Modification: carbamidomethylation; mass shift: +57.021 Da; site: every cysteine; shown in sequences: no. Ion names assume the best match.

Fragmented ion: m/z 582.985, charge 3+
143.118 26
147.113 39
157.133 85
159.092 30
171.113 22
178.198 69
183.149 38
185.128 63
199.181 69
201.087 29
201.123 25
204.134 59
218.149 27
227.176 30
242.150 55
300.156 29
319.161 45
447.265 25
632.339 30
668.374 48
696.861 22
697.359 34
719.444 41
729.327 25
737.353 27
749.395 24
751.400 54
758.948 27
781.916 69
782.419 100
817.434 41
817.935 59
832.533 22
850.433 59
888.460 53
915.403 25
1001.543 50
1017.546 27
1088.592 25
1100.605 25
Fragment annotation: y1 +K = 147.113, y2 +G = 204.134, y3 +N[Deamidated] = 319.161, y7 = 751.400, y8 +H = 888.460, y9 +L = 1001.543, y10 +V = 1100.605, y11++ +Y = 632.339, y12++ +E = 696.861, y14++ +GL = 781.916, y15++ +A = 817.434, b2 +LA = 185.128, b3 +G = 242.150, a2 = 157.133, int(GL-CO) = 143.118, int(GL) = 171.113, int(GLE) = 300.156, y12++ M+1 = 697.359, y14++ M+1 = 782.419, y15++ M+1 = 817.935
Candidates:
1. LAGLEYVLHFTALN[Deamidated]GK - high, 99%
Elemental formula: C82H127N19O23
Calculated mass: 1745.9352 Da
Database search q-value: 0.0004
Protein's organism: Homo sapiens
Measured neutral mass: 1745.933 Da
Order taken from the database: F10-L13

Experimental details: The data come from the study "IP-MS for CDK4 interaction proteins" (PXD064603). Organism: Homo sapiens. Recorded for this sample: strain: HEK-293T; material: cells; genotype: Flag empty vector; treatment: anti-Flag immunoprecipitation; time: 48 h after transfection; extract: Flag M2-agarose pull-down, SDS-PAGE. Proteins were digested with trypsin. Fragmentation by HCD; spectra measured on Orbitrap Fusion Lumos.